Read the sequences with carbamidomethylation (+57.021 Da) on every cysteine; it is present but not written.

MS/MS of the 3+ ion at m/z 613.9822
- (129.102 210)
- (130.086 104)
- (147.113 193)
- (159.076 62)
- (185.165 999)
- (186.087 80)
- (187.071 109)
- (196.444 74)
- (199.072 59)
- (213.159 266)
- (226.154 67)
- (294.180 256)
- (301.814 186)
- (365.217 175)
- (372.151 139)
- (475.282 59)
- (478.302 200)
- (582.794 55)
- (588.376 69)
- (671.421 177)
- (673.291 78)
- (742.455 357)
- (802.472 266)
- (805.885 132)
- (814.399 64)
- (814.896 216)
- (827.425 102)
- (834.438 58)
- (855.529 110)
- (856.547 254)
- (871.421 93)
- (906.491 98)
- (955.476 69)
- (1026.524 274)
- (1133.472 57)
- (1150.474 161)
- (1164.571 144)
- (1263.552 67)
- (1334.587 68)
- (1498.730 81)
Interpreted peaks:
y1	147.113
y2	294.180
y3	365.217
y4	478.302
y7	827.425
y9	1026.524
y13	1498.730
b2	213.159
y1-H2O	129.102
y1-NH3	130.086
a2	185.165
ID: VIESFTHAQSFDIAFK
P(correct): 99%
Runners-up: none in contention
Modified residues: none
Monoisotopic mass: 1838.9203 Da
Mass error: +2.4 ppm
Matched intensity: 45%
Bond coverage: 8 of 15
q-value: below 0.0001
Stretches of unproven order: V1-I2, S4-H7, A8-Q9, S10-D12

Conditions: Source organism: Sordaria macrospora. Recorded for this sample: strain: R19027 (wild type); genotype: wild type; genome: PRJNA391581; material: mycelium; time: 7 days; medium: BMM liquid medium; method: trypsin digestion, pH 8. Protease: trypsin.